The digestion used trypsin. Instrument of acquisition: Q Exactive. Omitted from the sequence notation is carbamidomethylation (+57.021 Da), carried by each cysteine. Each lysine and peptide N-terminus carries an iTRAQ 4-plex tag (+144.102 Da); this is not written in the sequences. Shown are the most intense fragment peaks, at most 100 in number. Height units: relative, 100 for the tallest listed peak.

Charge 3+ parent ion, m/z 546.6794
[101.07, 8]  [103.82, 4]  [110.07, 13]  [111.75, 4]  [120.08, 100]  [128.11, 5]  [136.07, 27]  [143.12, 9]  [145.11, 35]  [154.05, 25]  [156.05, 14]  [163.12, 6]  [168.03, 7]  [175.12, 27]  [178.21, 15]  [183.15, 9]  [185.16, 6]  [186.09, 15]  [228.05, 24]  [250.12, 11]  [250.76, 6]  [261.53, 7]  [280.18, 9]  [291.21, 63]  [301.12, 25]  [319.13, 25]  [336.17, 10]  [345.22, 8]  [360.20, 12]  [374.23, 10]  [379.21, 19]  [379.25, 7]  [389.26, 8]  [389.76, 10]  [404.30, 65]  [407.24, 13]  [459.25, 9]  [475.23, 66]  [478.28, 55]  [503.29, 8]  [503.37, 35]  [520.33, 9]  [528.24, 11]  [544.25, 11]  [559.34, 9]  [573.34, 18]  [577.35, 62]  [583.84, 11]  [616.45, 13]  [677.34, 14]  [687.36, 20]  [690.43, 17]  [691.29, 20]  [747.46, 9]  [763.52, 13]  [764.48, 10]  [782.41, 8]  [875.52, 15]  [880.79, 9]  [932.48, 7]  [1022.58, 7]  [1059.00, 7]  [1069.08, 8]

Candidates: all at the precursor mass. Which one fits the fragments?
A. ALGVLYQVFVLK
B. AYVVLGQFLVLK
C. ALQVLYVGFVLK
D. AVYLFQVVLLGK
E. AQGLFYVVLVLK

(B)
Matched b and y ions per candidate: 3 for A, 12 for B, 3 for C, 2 for D and 5 for E.

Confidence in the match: secure, 99%
Annotated peaks: immonium Q 101.07; immonium F 120.08; immonium Y 136.07; intact tag 145.11; internal GQ 186.09; y1 291.21; b2 379.21; y2 404.30; b3 478.28; y3 503.37; b4-H2O 559.34; b4 577.35; y4 616.45; b5 690.43; b6 747.46; y5 763.52; b7 875.52; b8 1022.58